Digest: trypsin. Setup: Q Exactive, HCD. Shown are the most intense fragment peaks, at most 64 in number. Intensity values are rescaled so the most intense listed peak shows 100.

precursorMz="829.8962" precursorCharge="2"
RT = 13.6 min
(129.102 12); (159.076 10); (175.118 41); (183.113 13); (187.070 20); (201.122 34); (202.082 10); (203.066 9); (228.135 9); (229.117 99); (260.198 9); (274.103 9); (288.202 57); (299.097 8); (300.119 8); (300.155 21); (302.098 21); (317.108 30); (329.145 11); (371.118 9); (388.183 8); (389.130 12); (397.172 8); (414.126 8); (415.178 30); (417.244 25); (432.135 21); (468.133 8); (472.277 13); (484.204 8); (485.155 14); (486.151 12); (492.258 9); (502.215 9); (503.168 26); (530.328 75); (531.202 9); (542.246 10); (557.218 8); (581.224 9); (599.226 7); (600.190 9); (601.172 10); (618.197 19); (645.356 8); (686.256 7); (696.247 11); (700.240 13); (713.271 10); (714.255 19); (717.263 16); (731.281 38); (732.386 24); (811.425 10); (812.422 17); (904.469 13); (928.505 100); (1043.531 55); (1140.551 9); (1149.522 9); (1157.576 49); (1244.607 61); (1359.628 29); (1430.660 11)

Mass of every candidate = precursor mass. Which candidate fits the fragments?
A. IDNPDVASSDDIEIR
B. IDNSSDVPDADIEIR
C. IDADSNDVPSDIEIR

Selected: C, IDADSNDVPSDIEIR.

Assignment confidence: 99%
Peak labels:
int(DA-28) 159.076
y1 175.118
int(DA) 187.070
a2 201.122
int(SN) 202.082
int(DS) 203.066
b2 229.117
int(ADS) 274.103
y2 288.202
int(DSN-18) 299.097
int(PSD) 300.119
b3 300.155
int(DAD) 302.098
int(DSN) 317.108
int(NDV) 329.145
int(DADS) 389.130
b4-18 397.172
b4 415.178
y3 417.244
int(DSND) 432.135
b5-18 484.204
b5 502.215
y4 530.328
int(PSDIE) 542.246
b6-17 599.226
y5 645.356
b7-18 713.271
b7-17 714.255
b7 731.281
y6 732.386
y7-18 811.425
y8 928.505
y9 1043.531
y10-17 1140.551
y10 1157.576
y11 1244.607
y12 1359.628
y13 1430.660